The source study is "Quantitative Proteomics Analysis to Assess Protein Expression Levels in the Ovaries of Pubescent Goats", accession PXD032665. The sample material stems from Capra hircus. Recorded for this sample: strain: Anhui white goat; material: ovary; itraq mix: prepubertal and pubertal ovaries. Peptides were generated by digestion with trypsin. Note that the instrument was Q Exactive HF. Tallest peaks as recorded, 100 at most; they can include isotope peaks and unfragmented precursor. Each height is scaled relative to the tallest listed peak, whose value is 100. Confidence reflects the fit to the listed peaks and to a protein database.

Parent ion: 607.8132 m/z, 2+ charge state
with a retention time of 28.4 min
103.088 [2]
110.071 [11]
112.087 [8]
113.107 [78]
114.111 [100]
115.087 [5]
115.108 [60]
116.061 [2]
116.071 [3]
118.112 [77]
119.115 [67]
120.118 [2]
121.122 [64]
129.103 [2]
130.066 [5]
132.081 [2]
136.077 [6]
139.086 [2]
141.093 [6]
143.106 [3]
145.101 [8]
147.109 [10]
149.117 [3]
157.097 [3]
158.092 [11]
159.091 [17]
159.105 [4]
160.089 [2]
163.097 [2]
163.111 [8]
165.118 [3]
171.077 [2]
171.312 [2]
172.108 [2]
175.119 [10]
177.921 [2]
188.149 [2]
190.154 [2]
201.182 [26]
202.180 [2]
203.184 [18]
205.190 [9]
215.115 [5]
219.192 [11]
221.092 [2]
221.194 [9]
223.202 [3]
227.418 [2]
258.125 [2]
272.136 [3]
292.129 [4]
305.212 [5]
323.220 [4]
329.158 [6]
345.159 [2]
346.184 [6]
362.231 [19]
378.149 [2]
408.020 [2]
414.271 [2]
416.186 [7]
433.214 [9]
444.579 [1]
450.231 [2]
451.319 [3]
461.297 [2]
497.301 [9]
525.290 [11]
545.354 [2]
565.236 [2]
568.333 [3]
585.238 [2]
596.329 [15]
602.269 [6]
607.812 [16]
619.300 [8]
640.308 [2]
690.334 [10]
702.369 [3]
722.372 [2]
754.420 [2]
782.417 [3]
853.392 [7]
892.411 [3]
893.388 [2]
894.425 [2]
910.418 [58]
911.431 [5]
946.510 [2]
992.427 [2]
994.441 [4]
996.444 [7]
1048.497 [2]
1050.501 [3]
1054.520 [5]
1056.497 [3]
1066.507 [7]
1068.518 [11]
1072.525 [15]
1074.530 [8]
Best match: [iTRAQ8plex]-GYAWSGGGR (near certain)
PTMs: an iTRAQ 8-plex tag on the N-terminus | Elemental formula: C47[13C]7H79N16[15N]O15 | Calculated monoisotopic mass: 1213.6147 Da | Intensity explained: 65% | Stretches of unproven order: none
Assigned peaks: imm. R-NH3 = 112.087, reporter ion = 113.107, reporter ion = 114.111, reporter ion = 115.108, reporter ion = 118.112, reporter ion = 119.115, reporter ion = 120.118, reporter ion = 121.122, imm. Y = 136.077, y_1-NH3 = 158.092, imm. W = 159.091, y_1 = 175.119, y_2-NH3 = 215.115, y_3-NH3 = 272.136, tag ion = 305.212, y_4-NH3 = 329.158, y_4 = 346.184, b_1 = 362.231, y_5-NH3 = 416.186, y_5 = 433.214, a_2 = 497.301, b_2 = 525.290, a_3 = 568.333, b_3 = 596.329, y_6-NH3 = 602.269, p++ = 607.812, y_6 = 619.300, y_7 = 690.334, a_4 = 754.420, b_4 = 782.417, y_8 = 853.392